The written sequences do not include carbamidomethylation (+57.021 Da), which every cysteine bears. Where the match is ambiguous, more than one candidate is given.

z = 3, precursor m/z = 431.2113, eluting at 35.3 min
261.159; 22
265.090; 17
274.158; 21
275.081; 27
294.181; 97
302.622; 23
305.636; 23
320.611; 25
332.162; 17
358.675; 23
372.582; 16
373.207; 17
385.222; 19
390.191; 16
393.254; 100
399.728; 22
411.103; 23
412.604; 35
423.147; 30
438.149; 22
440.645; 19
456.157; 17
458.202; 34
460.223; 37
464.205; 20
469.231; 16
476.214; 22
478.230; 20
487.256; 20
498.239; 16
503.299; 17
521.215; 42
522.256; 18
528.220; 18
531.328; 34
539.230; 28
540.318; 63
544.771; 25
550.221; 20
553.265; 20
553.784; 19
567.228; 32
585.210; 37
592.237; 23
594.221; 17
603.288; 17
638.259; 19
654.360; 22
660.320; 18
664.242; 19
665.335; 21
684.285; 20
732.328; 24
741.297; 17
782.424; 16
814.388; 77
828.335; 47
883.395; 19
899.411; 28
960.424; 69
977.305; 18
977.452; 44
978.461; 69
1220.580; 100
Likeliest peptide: ADKYCNFVFK
Conf.: secure
Modified residues: only the fixed ones | Molecular formula: C60H86N14O16S | Theoretical neutral mass: 1290.6067 Da | Mass error: +4.2 ppm | Share of listed intensity explained: 41% | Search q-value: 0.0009
Peak assignments:
294.181  y2
393.254  y3
540.318  y4
654.360  y5
814.388  y6
977.452  y7
1220.580  y9
478.230  b4
638.259  b5
960.424  y7-NH3
544.771  y8-NH3++
460.223  b4-H2O
521.215  int. CNFV
567.228  int. DKYC
585.210  int. YCNF

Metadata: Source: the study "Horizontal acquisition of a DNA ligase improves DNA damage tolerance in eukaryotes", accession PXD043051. Organism(s): Adineta vaga. Recorded for this sample: material: whole animal soluble protein extract. Enzyme: trypsin. Measurements were performed with timsTOF Pro as the instrument.